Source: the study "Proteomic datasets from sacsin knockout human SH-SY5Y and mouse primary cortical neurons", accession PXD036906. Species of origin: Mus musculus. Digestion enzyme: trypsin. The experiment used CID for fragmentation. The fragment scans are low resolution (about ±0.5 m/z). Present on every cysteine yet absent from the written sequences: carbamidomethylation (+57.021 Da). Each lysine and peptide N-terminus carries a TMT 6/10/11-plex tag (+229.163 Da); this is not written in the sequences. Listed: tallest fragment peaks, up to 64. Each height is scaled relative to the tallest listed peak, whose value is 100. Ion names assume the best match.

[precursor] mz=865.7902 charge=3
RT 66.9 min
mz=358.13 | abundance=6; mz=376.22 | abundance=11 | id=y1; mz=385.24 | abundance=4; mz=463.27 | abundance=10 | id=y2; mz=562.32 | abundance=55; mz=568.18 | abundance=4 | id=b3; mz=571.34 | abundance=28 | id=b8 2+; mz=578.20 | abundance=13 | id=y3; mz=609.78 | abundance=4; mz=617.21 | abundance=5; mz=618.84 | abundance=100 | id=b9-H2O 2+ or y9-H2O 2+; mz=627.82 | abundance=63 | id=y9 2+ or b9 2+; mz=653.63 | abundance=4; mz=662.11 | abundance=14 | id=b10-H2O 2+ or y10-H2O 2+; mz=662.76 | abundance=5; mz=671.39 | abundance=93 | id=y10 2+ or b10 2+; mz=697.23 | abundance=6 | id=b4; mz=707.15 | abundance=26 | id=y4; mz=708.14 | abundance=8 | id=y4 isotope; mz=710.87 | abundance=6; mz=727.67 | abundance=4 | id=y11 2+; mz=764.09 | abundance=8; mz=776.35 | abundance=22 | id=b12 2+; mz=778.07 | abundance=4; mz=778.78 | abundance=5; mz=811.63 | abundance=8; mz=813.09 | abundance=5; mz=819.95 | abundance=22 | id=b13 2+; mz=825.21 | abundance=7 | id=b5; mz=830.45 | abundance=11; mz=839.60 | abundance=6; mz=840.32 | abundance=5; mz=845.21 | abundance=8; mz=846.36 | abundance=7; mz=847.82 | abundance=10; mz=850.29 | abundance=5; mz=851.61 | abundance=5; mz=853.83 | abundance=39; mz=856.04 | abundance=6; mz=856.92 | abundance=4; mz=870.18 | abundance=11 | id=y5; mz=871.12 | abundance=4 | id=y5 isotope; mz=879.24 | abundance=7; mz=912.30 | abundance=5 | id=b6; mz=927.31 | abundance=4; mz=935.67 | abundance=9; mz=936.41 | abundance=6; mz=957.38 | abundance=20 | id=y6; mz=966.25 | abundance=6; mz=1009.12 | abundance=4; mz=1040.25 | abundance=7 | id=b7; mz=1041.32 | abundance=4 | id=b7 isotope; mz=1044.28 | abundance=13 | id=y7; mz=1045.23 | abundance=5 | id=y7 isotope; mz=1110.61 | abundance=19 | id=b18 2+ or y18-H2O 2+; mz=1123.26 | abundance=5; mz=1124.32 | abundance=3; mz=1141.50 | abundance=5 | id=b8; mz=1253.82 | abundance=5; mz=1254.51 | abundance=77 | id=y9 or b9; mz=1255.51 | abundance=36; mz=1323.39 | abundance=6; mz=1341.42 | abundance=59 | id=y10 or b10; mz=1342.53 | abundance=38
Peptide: QPLEQSQTISPLSSYEDSK - 0.99
Monoisotopic mass: 2594.3481 Da
Measured neutral mass: 2594.349 Da
Residues the ladder does not order: Q1-L3, I9-L12